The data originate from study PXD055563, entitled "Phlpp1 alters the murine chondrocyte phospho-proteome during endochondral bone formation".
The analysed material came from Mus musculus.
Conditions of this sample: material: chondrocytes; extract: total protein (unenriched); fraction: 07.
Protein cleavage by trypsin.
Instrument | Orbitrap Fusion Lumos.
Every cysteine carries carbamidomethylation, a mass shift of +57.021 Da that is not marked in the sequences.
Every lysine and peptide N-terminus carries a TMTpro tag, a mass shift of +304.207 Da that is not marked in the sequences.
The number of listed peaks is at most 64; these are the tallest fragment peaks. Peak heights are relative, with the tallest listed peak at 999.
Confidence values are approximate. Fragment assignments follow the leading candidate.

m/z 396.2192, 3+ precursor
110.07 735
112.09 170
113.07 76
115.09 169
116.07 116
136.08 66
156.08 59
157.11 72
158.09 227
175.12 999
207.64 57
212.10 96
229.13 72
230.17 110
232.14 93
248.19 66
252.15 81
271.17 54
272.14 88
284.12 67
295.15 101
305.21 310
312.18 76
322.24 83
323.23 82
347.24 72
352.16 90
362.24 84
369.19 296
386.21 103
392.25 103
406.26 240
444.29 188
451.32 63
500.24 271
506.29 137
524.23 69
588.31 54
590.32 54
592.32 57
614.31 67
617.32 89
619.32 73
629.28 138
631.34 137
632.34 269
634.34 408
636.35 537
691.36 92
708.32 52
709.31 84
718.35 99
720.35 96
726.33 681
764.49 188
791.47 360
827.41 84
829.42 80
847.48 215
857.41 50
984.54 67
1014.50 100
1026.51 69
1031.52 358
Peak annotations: 175.12 -> y1 +R, 312.18 -> y2 +H, 500.24 -> y4 +GM, 629.28 -> y5 +E, 726.33 -> y6 +P, 157.11 -> y1-H2O, 158.09 -> y1-NH3, 295.15 -> y2-NH3, 708.32 -> y6-H2O, 709.31 -> y6-NH3, 271.17 -> b2-NH3++, 284.12 -> internal PEG, 110.07 -> immonium H, 112.09 -> immonium R-NH3, 305.21 -> intact tag
Interpretation: RPEGMHR
Confidence: 0.99
Not ruled out: -
Calculated monoisotopic mass: 1185.6362 Da; Mass error: -0.3 ppm; Matched intensity: 39%; From protein: DNA methyltransferase 1-associated protein 1 (Dmap1, Q9JI44); Location: 49-55; Precursor neutral mass: 1185.636 Da